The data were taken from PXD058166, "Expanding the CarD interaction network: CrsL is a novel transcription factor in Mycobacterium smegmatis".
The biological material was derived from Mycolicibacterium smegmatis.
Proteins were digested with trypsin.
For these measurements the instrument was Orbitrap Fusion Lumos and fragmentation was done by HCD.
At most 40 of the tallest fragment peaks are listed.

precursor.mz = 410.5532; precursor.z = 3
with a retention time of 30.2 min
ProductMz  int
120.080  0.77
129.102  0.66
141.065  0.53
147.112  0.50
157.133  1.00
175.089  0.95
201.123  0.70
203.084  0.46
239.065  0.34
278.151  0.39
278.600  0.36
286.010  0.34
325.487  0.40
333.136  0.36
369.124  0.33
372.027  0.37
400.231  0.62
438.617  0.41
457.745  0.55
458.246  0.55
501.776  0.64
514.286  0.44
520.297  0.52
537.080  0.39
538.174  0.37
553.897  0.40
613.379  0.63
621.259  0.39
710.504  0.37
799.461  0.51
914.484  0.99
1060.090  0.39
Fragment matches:
| m/z | ion |
|---|---|
| 914.484 | y7 |
| 175.089 | a2 |
| 129.102 | y1-H2O |
| 613.379 | y5 |
| 400.231 | y6²⁺ |
| 458.246 | y7²⁺ isotope |
| 457.745 | y7²⁺ |
| 799.461 | y6 |
| 147.112 | y1 |
| 203.084 | b2 |
| 514.286 | y8²⁺ |
Suggested sequence: MALDWNRPVK
P(correct): 0.99
Modified residues: none | Monoisotopic mass: 1228.6387 Da | Intensity explained: 41% | Backbone bonds with an ion: 5 of 9 | Observed mass: 1228.638 Da